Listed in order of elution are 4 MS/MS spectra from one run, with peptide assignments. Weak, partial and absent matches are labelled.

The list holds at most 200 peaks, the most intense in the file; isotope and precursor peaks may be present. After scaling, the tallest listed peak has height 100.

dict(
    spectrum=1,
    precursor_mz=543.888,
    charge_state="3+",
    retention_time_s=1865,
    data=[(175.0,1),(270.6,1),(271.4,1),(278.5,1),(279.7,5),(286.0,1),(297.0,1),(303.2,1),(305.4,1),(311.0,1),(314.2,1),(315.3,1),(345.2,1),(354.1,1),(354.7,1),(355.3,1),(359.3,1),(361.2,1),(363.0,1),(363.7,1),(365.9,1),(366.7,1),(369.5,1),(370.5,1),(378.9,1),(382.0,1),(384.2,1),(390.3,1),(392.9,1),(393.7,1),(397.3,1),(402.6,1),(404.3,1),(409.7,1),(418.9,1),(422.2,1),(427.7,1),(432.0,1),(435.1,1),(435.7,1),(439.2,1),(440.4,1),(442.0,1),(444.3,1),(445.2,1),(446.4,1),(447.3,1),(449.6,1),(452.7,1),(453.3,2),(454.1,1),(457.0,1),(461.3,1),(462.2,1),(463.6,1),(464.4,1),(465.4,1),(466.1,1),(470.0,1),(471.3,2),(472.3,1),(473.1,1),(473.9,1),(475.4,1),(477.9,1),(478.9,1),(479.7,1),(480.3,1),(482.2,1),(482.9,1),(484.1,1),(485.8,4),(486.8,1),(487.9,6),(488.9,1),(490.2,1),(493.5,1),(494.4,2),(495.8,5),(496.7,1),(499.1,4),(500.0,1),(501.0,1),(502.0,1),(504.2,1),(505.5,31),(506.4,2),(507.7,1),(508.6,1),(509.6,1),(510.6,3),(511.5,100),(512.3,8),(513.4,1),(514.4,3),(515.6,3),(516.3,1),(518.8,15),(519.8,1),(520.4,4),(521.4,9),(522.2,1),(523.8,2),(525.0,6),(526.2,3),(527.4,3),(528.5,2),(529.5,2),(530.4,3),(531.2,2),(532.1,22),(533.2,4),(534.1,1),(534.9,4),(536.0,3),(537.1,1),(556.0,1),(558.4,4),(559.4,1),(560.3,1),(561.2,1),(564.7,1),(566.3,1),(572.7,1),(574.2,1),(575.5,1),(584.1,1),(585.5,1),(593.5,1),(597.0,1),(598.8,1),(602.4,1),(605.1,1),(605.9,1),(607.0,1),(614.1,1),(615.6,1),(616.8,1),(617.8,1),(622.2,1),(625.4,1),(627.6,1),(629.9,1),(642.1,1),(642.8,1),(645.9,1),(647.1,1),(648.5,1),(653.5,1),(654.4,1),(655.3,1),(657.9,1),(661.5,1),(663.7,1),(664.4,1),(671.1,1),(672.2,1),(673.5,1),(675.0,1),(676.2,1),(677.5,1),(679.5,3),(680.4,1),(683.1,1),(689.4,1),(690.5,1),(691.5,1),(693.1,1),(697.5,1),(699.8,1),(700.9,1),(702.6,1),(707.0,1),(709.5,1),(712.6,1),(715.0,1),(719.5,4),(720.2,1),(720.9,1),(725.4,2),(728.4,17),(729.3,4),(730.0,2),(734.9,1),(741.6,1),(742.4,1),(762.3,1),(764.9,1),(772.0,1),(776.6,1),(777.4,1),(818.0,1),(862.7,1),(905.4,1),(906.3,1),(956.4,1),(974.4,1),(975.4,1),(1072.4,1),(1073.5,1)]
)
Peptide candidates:
- SSGGREDSES[+79.9663]PGTQR (near certain, 98%)
Calculated monoisotopic mass: 1628.6428 Da; Backbone bonds with an ion: 2 of 14; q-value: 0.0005; Protein: Jupiter microtubule associated homolog 1 (Jpt1, P97825); Residues whose order the peaks leave open: S1-D7, S8-S10, P11-R15
Peaks accounted for: 279.7 is y5++ | 471.3 is y8++ | 487.9 is b10-H3PO4++ | 511.5 is precursor-H3PO4+++ | 558.4 is y5+ | 559.4 is y5+ iso1 | 728.4 is b14++ or y13++

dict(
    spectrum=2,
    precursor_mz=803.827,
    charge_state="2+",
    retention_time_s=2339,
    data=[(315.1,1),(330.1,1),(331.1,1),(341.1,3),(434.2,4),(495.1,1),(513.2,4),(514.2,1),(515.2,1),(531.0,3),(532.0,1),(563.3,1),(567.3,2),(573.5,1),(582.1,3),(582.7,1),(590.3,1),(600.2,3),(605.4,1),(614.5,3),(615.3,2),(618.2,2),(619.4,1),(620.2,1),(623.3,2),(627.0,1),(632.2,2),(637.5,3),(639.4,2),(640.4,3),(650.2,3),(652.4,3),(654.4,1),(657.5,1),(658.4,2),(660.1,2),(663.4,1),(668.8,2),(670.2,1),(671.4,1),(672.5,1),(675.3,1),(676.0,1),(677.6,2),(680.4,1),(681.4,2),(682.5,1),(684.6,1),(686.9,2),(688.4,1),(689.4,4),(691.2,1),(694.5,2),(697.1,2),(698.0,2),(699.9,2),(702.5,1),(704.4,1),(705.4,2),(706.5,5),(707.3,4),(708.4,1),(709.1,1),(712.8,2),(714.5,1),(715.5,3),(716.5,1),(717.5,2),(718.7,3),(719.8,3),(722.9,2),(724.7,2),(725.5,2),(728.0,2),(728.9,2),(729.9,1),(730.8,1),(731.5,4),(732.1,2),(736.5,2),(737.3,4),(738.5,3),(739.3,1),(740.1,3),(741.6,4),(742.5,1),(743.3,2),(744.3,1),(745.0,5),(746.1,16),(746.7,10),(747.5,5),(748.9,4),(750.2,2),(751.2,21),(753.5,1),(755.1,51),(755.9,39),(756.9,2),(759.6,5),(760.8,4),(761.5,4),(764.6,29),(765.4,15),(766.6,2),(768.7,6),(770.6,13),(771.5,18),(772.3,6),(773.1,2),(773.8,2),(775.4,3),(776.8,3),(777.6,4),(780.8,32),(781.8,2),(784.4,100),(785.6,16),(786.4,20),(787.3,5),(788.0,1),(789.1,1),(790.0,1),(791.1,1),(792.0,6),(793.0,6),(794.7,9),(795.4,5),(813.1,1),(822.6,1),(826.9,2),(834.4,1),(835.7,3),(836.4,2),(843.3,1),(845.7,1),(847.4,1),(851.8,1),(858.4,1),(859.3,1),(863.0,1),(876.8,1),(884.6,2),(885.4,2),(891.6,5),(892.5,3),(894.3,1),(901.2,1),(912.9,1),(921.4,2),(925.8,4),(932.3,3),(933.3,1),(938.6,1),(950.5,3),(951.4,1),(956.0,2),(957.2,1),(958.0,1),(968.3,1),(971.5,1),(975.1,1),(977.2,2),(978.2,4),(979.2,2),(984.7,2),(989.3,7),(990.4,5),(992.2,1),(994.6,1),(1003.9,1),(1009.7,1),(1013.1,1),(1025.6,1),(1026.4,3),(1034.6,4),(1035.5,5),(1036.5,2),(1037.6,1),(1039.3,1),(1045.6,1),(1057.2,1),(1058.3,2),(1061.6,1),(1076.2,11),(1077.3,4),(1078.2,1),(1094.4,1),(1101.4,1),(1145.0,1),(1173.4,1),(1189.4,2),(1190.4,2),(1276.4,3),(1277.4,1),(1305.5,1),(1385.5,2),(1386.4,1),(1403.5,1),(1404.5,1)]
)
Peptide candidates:
- ASATSLSGS[+79.9663]DSETEGK (very likely, 85%)
- ASATSLS[+79.9663]GSDSETEGK (long shot, 10%)
- ASATSLSGSDS[+79.9663]ETEGK (long shot, 5%)
Too few site-determining ions to place the modification firmly.
Calculated monoisotopic mass: 1605.6407 Da; Backbone bonds with an ion: 7 of 15; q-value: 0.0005; Residues whose order the peaks leave open: A1-T4, S9-D10, S11-E12, T13-K16
Peaks accounted for (best match): 434.2 is y4+ | 513.2 is b6-H2O+ | 514.2 is b6-H2O+ iso1 | 600.2 is b7-H2O+ | 650.2 is y6+ | 755.1 is precursor-H3PO4++ | 794.7 is precursor-H2O++ | 932.3 is y8+ | 933.3 is y8+ iso1 | 978.2 is y10-H3PO4+ | 979.2 is y10-H3PO4+ iso1 | 989.3 is y9+ | 990.4 is y9+ iso1 | 1026.4 is b11-H2O+ | 1076.2 is y10+ | 1077.3 is y10+ iso1 | 1189.4 is y11+ | 1190.4 is y11+ iso1 | 1276.4 is y12+ | 1277.4 is y12+ iso1

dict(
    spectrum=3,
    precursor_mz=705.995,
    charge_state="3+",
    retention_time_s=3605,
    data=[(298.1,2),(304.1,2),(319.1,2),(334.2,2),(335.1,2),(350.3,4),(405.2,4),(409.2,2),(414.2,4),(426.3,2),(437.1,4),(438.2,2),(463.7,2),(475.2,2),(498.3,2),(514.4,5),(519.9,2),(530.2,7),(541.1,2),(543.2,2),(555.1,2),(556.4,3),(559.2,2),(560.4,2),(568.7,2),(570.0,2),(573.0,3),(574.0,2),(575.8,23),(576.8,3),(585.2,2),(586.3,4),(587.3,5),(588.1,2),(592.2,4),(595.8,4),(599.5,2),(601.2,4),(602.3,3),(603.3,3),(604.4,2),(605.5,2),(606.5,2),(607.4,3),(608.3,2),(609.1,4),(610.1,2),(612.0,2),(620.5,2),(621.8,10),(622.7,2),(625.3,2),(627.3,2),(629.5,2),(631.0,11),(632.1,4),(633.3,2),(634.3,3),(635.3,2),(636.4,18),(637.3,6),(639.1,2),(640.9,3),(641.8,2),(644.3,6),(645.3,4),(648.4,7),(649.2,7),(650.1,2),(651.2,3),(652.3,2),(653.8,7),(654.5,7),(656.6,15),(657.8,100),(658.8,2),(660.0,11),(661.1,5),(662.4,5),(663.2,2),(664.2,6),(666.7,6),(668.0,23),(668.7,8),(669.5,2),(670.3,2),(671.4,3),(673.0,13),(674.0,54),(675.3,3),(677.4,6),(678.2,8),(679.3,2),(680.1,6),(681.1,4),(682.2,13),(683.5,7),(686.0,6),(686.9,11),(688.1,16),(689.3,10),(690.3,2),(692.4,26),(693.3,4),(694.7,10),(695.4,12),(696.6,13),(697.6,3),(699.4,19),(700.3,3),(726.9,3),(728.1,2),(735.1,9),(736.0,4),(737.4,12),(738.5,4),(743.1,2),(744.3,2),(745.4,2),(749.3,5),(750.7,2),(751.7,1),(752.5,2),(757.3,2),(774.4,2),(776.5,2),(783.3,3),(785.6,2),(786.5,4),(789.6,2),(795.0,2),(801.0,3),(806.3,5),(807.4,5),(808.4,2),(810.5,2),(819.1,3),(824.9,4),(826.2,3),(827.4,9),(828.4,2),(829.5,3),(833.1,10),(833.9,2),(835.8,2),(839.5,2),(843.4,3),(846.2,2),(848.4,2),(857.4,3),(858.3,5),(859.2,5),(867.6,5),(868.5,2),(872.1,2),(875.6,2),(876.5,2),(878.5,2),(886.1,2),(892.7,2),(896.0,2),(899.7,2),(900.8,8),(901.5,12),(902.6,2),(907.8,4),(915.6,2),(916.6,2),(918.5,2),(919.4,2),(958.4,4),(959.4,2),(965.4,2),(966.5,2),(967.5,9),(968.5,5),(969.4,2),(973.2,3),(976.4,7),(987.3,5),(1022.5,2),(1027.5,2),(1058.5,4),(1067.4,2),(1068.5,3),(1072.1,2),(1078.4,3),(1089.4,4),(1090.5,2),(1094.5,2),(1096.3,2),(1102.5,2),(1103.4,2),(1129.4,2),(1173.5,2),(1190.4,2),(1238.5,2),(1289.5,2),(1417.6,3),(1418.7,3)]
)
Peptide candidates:
- DSLPS[+79.9663]DSPPITVQPQANNR (toss-up, 40%)
- DS[+79.9663]LPSDSPPITVQPQANNR (long shot, 25%)
- DSLPSDS[+79.9663]PPITVQPQANNR (long shot, 25%)
Too few site-determining ions to place the modification firmly.
Protein: Late secretory pathway protein AVL9 homolog (Avl9, Q80U56)
Peaks accounted for (best match): 636.4 is b12-H2O++ | 668.0 is y12++ | 682.2 is y6-NH3+ | 695.4 is b6+ | 699.4 is y6+ | 700.3 is y6+ iso1 | 827.4 is y7+ | 828.4 is y7+ iso1 | 900.8 is y16++ | 976.4 is b9+ | 1089.4 is b10+ | 1090.5 is b10+ iso1 | 1417.6 is b13+ | 1418.7 is b13+ iso1

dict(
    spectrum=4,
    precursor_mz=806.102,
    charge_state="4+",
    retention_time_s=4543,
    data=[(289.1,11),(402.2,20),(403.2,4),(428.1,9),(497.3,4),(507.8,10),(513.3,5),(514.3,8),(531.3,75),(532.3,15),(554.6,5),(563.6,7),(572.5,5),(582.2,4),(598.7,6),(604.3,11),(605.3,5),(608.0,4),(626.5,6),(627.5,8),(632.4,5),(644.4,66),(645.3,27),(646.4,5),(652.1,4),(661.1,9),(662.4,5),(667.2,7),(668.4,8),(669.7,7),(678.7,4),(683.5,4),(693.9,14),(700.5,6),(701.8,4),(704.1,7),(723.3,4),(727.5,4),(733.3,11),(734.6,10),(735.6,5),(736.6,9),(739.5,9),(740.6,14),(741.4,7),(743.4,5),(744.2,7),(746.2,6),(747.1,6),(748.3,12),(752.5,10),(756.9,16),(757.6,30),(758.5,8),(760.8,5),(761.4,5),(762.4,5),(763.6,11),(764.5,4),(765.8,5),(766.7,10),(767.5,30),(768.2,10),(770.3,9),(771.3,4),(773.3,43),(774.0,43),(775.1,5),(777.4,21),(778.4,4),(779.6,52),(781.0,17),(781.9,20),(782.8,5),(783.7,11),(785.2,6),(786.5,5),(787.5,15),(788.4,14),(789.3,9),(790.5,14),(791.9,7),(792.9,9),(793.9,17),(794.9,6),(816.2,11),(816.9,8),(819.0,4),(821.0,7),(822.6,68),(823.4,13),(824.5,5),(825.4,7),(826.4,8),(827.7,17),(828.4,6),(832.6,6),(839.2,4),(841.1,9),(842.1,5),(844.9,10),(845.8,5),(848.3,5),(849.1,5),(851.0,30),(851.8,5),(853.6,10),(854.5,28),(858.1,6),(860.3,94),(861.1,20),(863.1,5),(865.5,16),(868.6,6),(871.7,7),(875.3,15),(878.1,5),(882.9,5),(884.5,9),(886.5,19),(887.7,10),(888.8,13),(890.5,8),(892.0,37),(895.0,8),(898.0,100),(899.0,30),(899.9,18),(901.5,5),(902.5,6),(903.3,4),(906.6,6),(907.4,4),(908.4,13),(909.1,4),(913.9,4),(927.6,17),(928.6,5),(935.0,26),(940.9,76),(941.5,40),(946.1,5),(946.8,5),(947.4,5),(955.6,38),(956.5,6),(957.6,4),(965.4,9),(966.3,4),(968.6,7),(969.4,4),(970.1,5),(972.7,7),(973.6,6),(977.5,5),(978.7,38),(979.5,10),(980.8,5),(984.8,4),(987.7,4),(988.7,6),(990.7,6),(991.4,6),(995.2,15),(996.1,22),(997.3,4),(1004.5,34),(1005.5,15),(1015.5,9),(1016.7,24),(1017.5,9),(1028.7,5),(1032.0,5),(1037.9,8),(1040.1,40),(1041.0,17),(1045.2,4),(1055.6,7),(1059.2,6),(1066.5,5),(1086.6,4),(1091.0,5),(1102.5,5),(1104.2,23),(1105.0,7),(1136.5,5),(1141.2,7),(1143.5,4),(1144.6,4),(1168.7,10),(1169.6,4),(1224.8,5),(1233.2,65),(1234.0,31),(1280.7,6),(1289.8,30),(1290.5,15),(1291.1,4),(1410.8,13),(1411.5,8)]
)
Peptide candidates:
- SVVNS[+79.9663]PHHSTQS[+79.9663]DTC[+57.0215]PLAQEEILEINR (long shot, 25%)
- SVVNS[+79.9663]PHHSTQSDT[+79.9663]C[+57.0215]PLAQEEILEINR (long shot, 15%)
- SVVNS[+79.9663]PHHS[+79.9663]TQSDTC[+57.0215]PLAQEEILEINR (long shot, 15%)
- S[+79.9663]VVNS[+79.9663]PHHSTQSDTC[+57.0215]PLAQEEILEINR (long shot, 10%)
Too few site-determining ions to place the modification firmly.
Peaks accounted for (best match): 289.1 is y2+ | 402.2 is y3+ | 403.2 is y3+ iso1 | 531.3 is y4+ | 532.3 is y4+ iso1 | 644.4 is y5+ | 645.3 is y5+ iso1 | 739.5 is y6-H2O+ | 757.6 is y6+ | 758.5 is y6+ iso1 | 770.3 is b14-H3PO4++ | 779.6 is b20+++ | 781.9 is precursor-H3PO4++++ | 792.9 is y13++ | 822.6 is b21+++ | 860.3 is b22+++ | 886.5 is y7+ | 887.7 is y7+ iso1 | 890.5 is b15-H2O++ | 898.0 is b23+++ | 940.9 is b24+++ | 941.5 is y23+++ | 955.6 is b17-H3PO4++ | 978.7 is b25+++ | 1004.5 is b17++ | 1015.5 is y8+ | 1040.1 is b18++ | 1104.2 is b19++ | 1168.7 is b20++ | 1233.2 is b21++ | 1289.8 is b22++ | 1410.8 is b24++

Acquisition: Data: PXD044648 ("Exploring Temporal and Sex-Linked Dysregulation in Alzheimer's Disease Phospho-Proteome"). Sampled organism(s): Mus musculus. Sample conditions: material: hippocampus; time: 9 months of age; extract: TiO2-enriched phosphopeptides. The digest was prepared with trypsin. MS/MS on LTQ Orbitrap Elite, fragmentation by CID. The fragment scans are low resolution (about ±0.5 m/z).